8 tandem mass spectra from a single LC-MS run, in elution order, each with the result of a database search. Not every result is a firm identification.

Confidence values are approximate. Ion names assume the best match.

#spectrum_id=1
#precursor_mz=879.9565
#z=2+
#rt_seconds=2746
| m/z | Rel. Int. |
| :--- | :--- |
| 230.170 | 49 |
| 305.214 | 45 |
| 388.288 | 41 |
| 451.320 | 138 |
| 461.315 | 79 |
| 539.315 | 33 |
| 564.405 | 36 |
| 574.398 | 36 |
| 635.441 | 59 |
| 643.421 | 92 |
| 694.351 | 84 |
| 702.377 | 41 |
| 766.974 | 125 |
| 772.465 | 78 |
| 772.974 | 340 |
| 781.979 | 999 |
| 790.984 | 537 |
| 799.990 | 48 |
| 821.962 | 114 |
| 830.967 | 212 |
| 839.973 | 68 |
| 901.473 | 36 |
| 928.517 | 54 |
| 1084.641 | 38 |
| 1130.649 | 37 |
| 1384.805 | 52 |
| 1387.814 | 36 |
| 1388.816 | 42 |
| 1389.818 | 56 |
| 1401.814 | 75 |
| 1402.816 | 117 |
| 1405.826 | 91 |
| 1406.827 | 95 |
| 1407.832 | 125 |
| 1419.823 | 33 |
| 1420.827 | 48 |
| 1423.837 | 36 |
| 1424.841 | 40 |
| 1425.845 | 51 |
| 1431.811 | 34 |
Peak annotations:
451.320	y_1+
564.405	y_2+
635.441	y_3+
461.315	b_1+
574.398	b_2+
643.421	b_3-H3PO4+
772.465	b_4-H3PO4+
830.967	p-H3PO4++
305.214	cleaved tag
Proposed peptide: [TMTpro]-RLS[Phospho]ESS[Phospho]ALK[TMTpro], 0.55; or [TMTpro]-RLS[Phospho]ES[Phospho]SALK[TMTpro], 0.35; or [TMTpro]-RLSES[Phospho]S[Phospho]ALK[TMTpro], 0.10
Same sequence; the site is what is uncertain.
From protein: ATPase WRNIP1 (WRNIP1, Q96S55)

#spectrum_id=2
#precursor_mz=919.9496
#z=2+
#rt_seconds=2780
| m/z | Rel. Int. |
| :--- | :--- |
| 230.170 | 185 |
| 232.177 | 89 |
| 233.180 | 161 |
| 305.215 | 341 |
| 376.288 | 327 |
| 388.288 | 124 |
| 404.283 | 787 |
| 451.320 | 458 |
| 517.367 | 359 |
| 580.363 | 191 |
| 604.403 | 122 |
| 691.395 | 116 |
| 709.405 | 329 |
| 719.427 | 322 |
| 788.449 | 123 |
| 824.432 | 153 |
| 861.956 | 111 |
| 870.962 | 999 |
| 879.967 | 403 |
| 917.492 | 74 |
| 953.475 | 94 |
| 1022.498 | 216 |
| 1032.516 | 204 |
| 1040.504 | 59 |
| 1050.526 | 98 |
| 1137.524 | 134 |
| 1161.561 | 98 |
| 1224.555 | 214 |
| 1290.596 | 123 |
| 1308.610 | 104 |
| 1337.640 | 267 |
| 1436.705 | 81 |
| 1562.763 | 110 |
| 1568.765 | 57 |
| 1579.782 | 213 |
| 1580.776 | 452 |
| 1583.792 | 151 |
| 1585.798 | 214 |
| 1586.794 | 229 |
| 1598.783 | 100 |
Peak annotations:
451.320	y_1+
580.363	y_2+
709.405	y_3+
824.432	y_4+
953.475	y_5+
404.283	b_1+
517.367	b_2+
604.403	b_3+
719.427	b_4+
691.395	y_3-H2O+
1022.498	y_6-H3PO4+
1137.524	y_7-H3PO4+
1224.555	y_8-H3PO4+
1337.640	y_9-H3PO4+
788.449	b_5-H3PO4+
917.492	b_6-H3PO4+
1032.516	b_7-H3PO4+
1161.561	b_8-H3PO4+
1290.596	b_9-H3PO4+
376.288	a_1+
870.962	p-H3PO4++
305.215	cleaved tag
Proposed peptide: [TMTpro]-VLSDS[Phospho]EDEEK[TMTpro], 0.99
Molecular formula: C62[13C]14H126N13[15N]4O32P

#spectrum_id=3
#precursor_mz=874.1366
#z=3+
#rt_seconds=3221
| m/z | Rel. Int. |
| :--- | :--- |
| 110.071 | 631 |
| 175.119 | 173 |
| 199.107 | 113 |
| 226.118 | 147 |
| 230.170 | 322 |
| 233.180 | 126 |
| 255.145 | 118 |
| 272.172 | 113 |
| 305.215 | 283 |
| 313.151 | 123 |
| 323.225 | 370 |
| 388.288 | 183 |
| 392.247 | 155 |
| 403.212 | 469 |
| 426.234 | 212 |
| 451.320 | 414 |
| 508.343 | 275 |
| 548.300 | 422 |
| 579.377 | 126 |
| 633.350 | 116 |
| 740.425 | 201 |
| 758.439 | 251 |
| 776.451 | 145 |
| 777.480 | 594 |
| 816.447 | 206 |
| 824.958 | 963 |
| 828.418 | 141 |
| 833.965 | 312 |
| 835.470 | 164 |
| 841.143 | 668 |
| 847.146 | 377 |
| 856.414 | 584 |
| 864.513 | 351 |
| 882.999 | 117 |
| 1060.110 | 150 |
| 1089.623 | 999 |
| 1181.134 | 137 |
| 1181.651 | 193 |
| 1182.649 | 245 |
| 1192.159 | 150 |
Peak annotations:
451.320	y_1+
508.343	y_2+
579.377	y_3+
777.480	y_5+
864.513	y_6+
1089.623	y_8+
882.999	y_14++
392.247	b_1+
856.414	b_5+
548.300	b_3-H3PO4+
758.439	b_5-H3PO4+
828.418	a_5+
199.107	internal PT
226.118	internal PQ
313.151	internal PQS
426.234	internal PTVQ
110.071	immonium H
305.215	cleaved tag
Proposed peptide: [TMTpro]-SSS[Phospho]PLPTVQLHPQSPTAGK[TMTpro], 0.85; or [TMTpro]-SS[Phospho]SPLPTVQLHPQSPTAGK[TMTpro], 0.15
Same sequence; the site is what is uncertain.
Molecular formula: C100[13C]14H189N26[15N]4O37P | From protein: Protocadherin-7 (PCDH7, O60245)

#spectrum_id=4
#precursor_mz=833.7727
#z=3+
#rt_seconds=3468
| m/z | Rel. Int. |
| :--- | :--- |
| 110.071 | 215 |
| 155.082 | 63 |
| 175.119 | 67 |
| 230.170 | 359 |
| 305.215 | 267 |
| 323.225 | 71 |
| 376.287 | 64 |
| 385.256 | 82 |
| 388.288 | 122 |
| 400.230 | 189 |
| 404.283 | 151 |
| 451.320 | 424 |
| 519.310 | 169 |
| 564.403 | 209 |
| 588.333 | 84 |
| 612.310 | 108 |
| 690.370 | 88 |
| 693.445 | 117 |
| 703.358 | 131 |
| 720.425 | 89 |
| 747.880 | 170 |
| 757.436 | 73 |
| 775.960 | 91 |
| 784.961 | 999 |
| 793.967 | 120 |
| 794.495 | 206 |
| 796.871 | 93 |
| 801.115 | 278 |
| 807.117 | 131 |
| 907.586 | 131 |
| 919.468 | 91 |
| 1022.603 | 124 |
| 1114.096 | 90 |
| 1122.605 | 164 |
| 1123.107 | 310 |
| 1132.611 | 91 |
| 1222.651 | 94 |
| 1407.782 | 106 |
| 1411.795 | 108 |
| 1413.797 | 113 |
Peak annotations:
451.320	y_1+
564.403	y_2+
693.445	y_3+
794.495	y_4+
907.586	y_5+
1022.603	y_6+
404.283	b_1+
519.310	b_2+
796.871	b_8++
588.333	b_3-H3PO4+
703.358	b_4-H3PO4+
690.370	b_7-H3PO4++
747.880	b_8-H3PO4++
919.468	b_11-H3PO4++
376.287	a_1+
801.115	p-H3PO4+++
305.215	cleaved tag
Proposed peptide: [TMTpro]-VDS[Phospho]DK[TMTpro]EDDITELK[TMTpro], 0.99
Molecular formula: C86[13C]21H179N18[15N]6O40P | From protein: Rap1 GTPase-GDP dissociation stimulator 1 (RAP1GDS1, P52306)

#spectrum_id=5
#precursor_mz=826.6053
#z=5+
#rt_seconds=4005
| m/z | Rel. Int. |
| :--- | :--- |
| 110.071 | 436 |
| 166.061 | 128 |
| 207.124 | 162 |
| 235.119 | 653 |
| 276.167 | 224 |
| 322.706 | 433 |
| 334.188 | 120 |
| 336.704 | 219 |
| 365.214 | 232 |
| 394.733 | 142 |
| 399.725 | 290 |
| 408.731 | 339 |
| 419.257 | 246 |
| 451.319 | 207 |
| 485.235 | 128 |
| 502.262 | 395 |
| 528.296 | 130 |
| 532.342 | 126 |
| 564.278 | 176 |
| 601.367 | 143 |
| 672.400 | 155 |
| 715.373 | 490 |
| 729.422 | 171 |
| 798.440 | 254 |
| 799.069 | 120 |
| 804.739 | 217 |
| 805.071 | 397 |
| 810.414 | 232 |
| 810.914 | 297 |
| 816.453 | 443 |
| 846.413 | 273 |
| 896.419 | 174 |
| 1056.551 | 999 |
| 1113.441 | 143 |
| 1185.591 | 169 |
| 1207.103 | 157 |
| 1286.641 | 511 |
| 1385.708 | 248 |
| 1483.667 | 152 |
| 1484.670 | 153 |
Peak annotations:
276.167	y_2+
502.262	y_4+
715.373	y_7+
846.413	y_8+
1056.551	y_10+
1185.591	y_11+
1286.641	y_12+
1385.708	y_13+
810.414	y_15++
419.257	b_1+
532.342	b_2+
485.235	y_4-NH3+
601.367	b_3-H3PO4+
672.400	b_4-H3PO4+
729.422	b_5-H3PO4+
816.453	b_6-H3PO4+
896.419	b_6-H2O+
207.124	internal PH-CO
235.119	internal PH
334.188	internal PHV
564.278	internal PHVTE
110.071	immonium H
810.914	y_15++ iso1
Proposed peptide: [TMTpro]-NIS[Phospho]AGSLGSLLGHHHGQGAESDPHVTEPLMGGVPETR, 0.90
Molecular formula: C166[13C]7H276N51[15N]2O60PS | From protein: Anion exchange protein 2 (SLC4A2, P04920)

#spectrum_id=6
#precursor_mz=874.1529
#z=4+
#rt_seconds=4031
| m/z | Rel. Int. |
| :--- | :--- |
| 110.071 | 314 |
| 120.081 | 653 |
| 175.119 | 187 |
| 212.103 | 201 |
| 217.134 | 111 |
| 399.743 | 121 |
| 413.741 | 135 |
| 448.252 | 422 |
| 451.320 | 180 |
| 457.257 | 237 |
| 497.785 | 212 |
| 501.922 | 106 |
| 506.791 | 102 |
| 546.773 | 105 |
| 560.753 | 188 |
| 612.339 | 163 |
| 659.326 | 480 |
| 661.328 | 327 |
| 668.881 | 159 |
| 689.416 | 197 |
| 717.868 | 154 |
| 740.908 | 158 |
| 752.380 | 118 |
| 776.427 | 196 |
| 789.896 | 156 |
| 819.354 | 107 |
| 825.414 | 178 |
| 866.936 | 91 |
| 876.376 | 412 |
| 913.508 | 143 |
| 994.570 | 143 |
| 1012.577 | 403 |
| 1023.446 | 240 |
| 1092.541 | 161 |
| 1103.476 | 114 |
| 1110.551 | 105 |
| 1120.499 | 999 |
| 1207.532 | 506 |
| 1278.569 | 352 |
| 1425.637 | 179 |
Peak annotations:
175.119	y_1+
659.326	y_5+
819.354	y_6+
876.376	y_7+
1023.446	y_8+
1120.499	y_9+
560.753	y_9++
1207.532	y_10+
1278.569	y_11+
1425.637	y_12+
1110.551	b_7+
661.328	b_9++
717.868	b_10++
789.896	b_12++
825.414	b_13++
1103.476	y_9-NH3+
689.416	b_4-H3PO4+
413.741	b_5-H3PO4++
913.508	b_6-H3PO4+
457.257	b_6-H3PO4++
1012.577	b_7-H3PO4+
1092.541	b_7-H2O+
506.791	b_7-H3PO4++
546.773	b_7-H2O++
612.339	b_9-H3PO4++
668.881	b_10-H3PO4++
752.380	b_11-H2O++
740.908	b_12-H3PO4++
776.427	b_13-H3PO4++
866.936	b_14-H2O++
212.103	internal PN
110.071	immonium H
120.081	immonium F
Proposed peptide: [TMTpro]-T[Phospho]LSTHSVPNISGATC[Carbamidomethyl]SAFASPFGC[Carbamidomethyl]PYSHR, 0.45; or [TMTpro]-TLS[Phospho]THSVPNISGATC[Carbamidomethyl]SAFASPFGC[Carbamidomethyl]PYSHR, 0.35; or [TMTpro]-TLST[Phospho]HSVPNISGATC[Carbamidomethyl]SAFASPFGC[Carbamidomethyl]PYSHR, 0.15
Same sequence; the site is what is uncertain.
From protein: Protein ITPRID2 (ITPRID2, P28290)

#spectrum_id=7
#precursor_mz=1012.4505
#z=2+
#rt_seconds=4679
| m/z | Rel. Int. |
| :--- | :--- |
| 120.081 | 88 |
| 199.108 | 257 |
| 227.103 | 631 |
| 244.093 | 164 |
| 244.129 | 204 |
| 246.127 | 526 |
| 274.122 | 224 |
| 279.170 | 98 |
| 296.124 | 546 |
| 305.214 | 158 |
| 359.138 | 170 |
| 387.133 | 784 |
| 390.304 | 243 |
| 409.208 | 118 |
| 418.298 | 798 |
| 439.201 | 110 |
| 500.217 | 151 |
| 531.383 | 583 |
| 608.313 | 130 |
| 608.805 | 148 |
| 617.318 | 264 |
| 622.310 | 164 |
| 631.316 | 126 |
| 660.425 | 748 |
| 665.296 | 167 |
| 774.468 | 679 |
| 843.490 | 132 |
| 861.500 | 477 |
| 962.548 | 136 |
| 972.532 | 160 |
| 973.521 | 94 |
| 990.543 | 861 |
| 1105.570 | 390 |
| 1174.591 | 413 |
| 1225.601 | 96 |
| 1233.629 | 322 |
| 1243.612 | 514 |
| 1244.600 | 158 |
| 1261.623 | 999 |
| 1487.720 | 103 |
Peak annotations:
279.170	y_2+
439.201	y_3+
665.296	y_5+
418.298	b_1+
531.383	b_2+
660.425	b_3+
774.468	b_4+
861.500	b_5+
990.543	b_6+
1105.570	b_7+
843.490	b_5-H2O+
972.532	b_6-H2O+
973.521	b_6-NH3+
1174.591	b_8-H2O+
1261.623	b_9-H3PO4+
1487.720	b_11-H3PO4+
390.304	a_1+
962.548	a_6+
199.108	internal PE-CO
227.103	internal PE
244.093	internal EN
246.127	internal C[Carbamidomethyl]L-CO
274.122	internal C[Carbamidomethyl]L
387.133	internal PEC[Carbamidomethyl]
500.217	internal PEC[Carbamidomethyl]L
120.081	immonium F
305.214	cleaved tag
Proposed peptide: [TMTpro]-ILENSEDSS[Phospho]PEC[Carbamidomethyl]LF, 0.50; or [TMTpro]-ILENSEDS[Phospho]SPEC[Carbamidomethyl]LF, 0.45
Same sequence; the site is what is uncertain.
From protein: Lymphoid-specific helicase (HELLS, Q9NRZ9)

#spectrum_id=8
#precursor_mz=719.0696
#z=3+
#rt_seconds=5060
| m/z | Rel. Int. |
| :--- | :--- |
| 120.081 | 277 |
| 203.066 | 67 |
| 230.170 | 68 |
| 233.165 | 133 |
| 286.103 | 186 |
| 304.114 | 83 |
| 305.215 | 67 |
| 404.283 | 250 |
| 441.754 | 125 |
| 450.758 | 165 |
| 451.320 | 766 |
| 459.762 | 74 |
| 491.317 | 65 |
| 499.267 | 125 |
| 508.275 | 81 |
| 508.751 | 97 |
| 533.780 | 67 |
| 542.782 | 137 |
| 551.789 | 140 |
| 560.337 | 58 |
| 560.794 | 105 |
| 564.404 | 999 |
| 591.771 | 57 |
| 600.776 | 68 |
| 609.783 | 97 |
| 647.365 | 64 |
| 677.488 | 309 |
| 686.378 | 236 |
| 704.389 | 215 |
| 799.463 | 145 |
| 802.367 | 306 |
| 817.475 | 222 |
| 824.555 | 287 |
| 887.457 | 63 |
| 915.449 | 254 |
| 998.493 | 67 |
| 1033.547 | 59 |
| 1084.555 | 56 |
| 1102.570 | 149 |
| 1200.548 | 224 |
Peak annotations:
451.320	y_1+
564.404	y_2+
677.488	y_3+
824.555	y_4+
404.283	b_1+
491.317	b_2+
802.367	b_5+
915.449	b_6+
560.337	b_3-H3PO4+
647.365	b_4-H3PO4+
704.389	b_5-H3PO4+
817.475	b_6-H3PO4+
998.493	b_7-H2O+
1033.547	b_8-H3PO4+
1200.548	b_9-H2O+
887.457	a_6+
203.066	internal DS
286.103	internal TDS-H2O
304.114	internal TDS
120.081	immonium F
305.215	cleaved tag
Proposed peptide: [TMTpro]-VSS[Phospho]SGLTDSLFILK[TMTpro], 0.70; or [TMTpro]-VSSS[Phospho]GLTDSLFILK[TMTpro], 0.25
Same sequence; the site is what is uncertain.
From protein: DENN domain-containing protein 1B (DENND1B, Q6P3S1)

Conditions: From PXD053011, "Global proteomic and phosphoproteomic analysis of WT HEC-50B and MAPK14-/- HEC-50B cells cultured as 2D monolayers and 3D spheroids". The sample was taken from Homo sapiens. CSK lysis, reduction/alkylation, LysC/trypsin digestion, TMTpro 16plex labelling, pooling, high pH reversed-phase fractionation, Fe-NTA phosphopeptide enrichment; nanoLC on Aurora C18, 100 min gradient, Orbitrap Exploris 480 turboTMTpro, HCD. Conditions of this sample: strain: HEC-50B; material: cells; time: 12 days culture; extract: phosphopeptides (Fe-NTA enrichment); mixed conditions: wild type and MAPK14 knockout, 2D monolayer and 3D spheroid; fraction: 1. The proteins were cleaved with trypsin. Recorded with HCD fragmentation (instrument: Orbitrap Exploris 480).